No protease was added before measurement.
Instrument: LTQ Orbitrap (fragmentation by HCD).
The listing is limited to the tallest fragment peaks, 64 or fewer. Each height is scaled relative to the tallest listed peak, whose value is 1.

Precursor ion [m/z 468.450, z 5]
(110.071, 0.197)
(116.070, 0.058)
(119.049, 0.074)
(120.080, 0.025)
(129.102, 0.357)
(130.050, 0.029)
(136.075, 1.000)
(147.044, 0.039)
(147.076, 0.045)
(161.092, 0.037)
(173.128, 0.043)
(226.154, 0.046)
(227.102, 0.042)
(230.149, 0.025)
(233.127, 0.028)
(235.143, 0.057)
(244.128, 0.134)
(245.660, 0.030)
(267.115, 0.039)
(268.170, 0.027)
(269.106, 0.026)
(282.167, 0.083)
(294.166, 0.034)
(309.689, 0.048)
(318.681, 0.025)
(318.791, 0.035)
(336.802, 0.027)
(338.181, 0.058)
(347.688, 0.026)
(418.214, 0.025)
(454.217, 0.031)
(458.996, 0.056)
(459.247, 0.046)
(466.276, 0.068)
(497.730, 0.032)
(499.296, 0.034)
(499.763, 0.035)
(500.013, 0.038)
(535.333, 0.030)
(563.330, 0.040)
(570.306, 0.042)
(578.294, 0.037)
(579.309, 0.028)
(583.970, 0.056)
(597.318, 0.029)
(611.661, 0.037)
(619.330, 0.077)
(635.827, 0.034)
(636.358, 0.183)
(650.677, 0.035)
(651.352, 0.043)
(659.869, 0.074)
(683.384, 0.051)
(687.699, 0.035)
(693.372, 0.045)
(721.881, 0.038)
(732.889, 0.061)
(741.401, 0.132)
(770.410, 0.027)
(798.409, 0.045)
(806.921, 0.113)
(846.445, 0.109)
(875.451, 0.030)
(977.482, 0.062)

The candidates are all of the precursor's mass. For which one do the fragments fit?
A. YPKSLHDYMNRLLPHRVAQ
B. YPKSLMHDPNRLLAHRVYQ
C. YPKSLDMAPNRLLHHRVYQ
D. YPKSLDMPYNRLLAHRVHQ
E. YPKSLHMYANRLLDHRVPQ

E

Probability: 99%
Peak labels:
- Imm-Y, 136.075
- Imm-H, 110.071
- y5, 636.358
- y2, 244.128
- y12(2+), 741.401
- y13(2+), 806.921
- y5-NH3, 619.330
- y11(2+), 659.869
- int(KSLH), 466.276
- y12-NH3(2+), 732.889
- int(SLH), 338.181
- y14(3+), 583.970
- int(PK), 226.154
- y13-NH3(2+), 798.409
- y17(3+), 693.372
- y1, 147.076
- y11-NH3(2+), 651.352
- y2-NH3, 227.102
- int(PKSLH), 563.330
- y16(3+), 650.677
- y4, 499.296
- int(HR), 294.166
- y14(2+), 875.451
- y1-NH3, 130.050
- a2, 233.127
- int(HM), 269.106
- y5(2+), 318.681